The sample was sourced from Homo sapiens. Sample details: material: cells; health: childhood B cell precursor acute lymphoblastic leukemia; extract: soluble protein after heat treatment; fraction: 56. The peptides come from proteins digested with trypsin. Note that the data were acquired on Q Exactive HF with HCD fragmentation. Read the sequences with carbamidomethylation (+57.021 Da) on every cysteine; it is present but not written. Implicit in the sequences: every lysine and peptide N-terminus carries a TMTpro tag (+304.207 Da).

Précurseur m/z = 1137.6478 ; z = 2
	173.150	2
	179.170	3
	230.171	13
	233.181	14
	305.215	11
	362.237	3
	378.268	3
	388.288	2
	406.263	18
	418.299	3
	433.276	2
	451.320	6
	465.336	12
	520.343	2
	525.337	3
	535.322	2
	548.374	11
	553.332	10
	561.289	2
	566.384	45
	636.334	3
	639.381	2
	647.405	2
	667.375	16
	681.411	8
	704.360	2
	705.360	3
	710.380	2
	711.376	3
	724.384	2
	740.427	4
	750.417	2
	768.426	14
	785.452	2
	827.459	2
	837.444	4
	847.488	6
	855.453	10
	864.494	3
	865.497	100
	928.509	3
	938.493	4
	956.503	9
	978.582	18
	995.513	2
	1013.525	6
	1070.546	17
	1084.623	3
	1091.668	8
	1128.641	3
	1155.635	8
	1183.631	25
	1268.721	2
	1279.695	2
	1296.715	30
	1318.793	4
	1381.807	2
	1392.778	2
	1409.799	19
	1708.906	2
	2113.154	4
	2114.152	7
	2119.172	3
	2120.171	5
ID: no confident match
Neutral mass: 2273.281 Da